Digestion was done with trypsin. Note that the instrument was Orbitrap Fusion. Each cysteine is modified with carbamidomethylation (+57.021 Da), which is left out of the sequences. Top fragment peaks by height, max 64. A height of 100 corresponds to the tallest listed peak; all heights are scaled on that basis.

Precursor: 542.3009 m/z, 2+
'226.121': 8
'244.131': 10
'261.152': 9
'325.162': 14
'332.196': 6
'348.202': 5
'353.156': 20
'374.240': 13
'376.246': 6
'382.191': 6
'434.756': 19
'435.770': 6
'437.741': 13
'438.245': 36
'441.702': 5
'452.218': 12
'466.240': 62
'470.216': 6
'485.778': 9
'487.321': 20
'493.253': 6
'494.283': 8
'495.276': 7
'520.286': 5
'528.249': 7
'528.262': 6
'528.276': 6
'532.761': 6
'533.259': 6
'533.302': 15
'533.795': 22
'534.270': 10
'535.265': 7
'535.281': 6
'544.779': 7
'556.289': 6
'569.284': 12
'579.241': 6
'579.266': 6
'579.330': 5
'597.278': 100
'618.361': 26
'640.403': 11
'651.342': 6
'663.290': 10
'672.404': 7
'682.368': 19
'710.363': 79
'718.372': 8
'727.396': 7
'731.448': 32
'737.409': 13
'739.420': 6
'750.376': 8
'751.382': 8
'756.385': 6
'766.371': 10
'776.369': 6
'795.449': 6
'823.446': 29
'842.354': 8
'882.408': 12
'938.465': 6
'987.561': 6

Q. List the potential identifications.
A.
- GGTHIMILNK (confidence 99%)

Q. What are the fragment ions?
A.
ion	m/z
y2	261.15
y3	374.24
y4	487.32
y5	618.36
y6	731.45
y7++	434.76
b4	353.16
b5	466.24
b6	597.28
b7	710.36
b8	823.45
y2-NH3	244.13
b6-H2O	579.27
a4	325.16
a5	438.25
a6	569.28
a7	682.37
a8	795.45
parent-H2O++	533.30
parent-NH3++	533.80
internal HIM	382.19
internal HIMI	495.28

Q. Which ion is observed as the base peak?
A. The m/z 597.278 peak is b6, meaning the first 6 residues (GGTHIM), charge 1+.

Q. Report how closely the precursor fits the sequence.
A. With a calculated m/z of 542.3026, the error comes to -3.1 ppm.